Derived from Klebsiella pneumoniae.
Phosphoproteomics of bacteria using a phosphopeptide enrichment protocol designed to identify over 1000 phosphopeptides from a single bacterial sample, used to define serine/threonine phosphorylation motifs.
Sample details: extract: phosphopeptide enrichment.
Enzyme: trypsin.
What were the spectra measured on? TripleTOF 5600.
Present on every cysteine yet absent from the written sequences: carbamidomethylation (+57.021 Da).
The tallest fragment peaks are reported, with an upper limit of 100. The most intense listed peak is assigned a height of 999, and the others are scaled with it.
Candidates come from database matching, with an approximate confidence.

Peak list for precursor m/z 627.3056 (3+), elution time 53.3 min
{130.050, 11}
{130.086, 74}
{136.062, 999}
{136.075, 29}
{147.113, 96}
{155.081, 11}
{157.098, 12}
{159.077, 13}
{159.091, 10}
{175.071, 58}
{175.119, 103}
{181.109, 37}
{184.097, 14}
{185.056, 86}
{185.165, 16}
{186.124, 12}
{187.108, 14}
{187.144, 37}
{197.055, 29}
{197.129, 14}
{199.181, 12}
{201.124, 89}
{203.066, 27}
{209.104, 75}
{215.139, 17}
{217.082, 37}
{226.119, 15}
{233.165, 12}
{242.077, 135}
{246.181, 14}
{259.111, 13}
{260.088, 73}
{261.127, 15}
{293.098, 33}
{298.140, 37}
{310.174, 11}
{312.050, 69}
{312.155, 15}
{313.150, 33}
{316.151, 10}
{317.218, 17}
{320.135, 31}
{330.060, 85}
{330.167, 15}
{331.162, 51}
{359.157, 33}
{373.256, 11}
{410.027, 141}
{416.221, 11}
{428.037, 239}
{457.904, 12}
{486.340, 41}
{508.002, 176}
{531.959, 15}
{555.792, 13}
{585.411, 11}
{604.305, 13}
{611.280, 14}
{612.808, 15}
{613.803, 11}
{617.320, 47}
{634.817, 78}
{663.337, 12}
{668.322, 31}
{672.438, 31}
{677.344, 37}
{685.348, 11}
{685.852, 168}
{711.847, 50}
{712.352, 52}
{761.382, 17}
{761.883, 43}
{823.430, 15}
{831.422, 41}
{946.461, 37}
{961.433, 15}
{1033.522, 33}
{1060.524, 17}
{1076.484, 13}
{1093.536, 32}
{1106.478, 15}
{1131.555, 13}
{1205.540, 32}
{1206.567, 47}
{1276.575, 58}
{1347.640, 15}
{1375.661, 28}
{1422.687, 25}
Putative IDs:
1. DSGVVSELFDERNDAVK: 0.99
Modified residues: none
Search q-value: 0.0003
Measured neutral mass: 1878.895 Da
Residues whose order the peaks leave open: D1-S2, S6-L8, E11-D14
Matched peaks: 147.113 y1; 246.181 y2; 317.218 y3; 416.221 y7++; 946.461 y8; 1093.536 y9; 1422.687 y12; 711.847 y12++; 761.382 y13++; 203.066 b2; 260.088 b3; 359.157 b4; 130.086 y1-NH3; 185.056 b2-H2O; 242.077 b3-H2O; 175.071 a2; 331.162 a4; 712.352 y12++ 13C